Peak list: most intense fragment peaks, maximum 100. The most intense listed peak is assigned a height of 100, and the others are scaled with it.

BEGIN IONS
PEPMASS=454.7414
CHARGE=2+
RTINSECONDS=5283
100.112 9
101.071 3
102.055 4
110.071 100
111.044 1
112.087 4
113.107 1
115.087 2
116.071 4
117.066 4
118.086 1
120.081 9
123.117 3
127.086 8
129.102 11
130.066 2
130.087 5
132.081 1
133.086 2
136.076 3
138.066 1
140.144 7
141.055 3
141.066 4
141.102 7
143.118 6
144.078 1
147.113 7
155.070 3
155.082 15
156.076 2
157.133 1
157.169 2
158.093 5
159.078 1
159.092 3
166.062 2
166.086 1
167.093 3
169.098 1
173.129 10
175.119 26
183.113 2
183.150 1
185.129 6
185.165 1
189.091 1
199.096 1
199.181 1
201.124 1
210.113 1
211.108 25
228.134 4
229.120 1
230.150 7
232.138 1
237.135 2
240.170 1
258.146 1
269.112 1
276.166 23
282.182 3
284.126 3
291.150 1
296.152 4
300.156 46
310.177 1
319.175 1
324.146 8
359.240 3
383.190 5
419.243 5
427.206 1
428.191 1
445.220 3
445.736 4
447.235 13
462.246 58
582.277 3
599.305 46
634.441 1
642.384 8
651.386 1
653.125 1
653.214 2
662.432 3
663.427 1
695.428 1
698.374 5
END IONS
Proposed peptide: ID[-18.0106]VHWTR (highly likely)
Molecular formula: C42H61N13O10 | Precursor error: +2.0 ppm | Cleavages seen: 5 of 6 | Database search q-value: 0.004 | Organism: Homo sapiens | Measured neutral mass: 907.468 Da | Order taken from the database: I1-D2
Peak assignments: 110.071 (immonium H); 112.087 (immonium R-NH3); 158.093 (y1-NH3); 159.092 (immonium W); 175.119 (y1); 183.113 (a2); 211.108 (b2); 237.135 (int VH); 276.166 (y2); 282.182 (a3); 291.150 (y4-H2O 2+); 296.152 (int HW-CO); 300.156 (y4 2+); 310.177 (b3); 324.146 (int HW); 419.243 (a4); 445.220 (y3-NH3); 445.736 (precursor-H2O 2+); 447.235 (b4); 462.246 (y3); 582.277 (y4-NH3); 599.305 (y4); 698.374 (y5)

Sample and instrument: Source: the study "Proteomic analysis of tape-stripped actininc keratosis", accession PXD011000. Sample from Homo sapiens. The sample: material: skin stratum corneum (tape strip); clinical group: actinic keratosis lesion. Peptides were generated by digestion with trypsin. MS/MS on Q Exactive, fragmentation by HCD.